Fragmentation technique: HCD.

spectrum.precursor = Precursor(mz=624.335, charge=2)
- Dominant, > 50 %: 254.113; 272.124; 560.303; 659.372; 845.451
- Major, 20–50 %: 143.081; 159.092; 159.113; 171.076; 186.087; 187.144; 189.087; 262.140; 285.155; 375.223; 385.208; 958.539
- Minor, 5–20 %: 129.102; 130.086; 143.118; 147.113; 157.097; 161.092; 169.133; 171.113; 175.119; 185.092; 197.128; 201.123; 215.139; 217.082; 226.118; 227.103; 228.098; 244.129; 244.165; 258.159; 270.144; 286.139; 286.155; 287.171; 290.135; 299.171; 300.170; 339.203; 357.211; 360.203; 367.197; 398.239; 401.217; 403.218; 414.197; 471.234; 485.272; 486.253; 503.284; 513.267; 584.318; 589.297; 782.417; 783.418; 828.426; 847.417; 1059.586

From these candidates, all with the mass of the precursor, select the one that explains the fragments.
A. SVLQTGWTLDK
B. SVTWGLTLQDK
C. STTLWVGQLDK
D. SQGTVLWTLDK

C - STTLWVGQLDK. Looking at matched b and y ions, we get 3 for A, 3 for B, 13 for C and 3 for D.

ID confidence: confident
Annotation: 560.303 y5, 272.124 b3-H2O, 845.451 y7, 659.372 y6, 159.092 W immonium, 375.223 y3, 262.140 y2, 187.144 TL-CO internal, 186.087 GQ internal, 171.076 b2-H2O, 385.208 b4-H2O, 285.155 VGQ internal, 958.539 y8, 189.087 b2, 290.135 b3, 161.092 a2, 300.170 LW internal, 147.113 y1, 129.102 y1-H2O, 1059.586 y9, 258.159 WV-CO internal, 286.155 WV internal, 401.217 TLW internal, 471.234 WVGQ internal, 244.129 y2-H2O, 130.086 y1-NH3, 503.284 y4, 357.211 y3-H2O, 215.139 TL internal, 398.239 VGQL internal, 486.253 y4-NH3, 197.128 TL-H2O internal, 589.297 b5, 299.171 GQL internal, 403.218 b4, 414.197 GQLD internal, 157.097 VG internal, 828.426 y7-NH3, 485.272 y4-H2O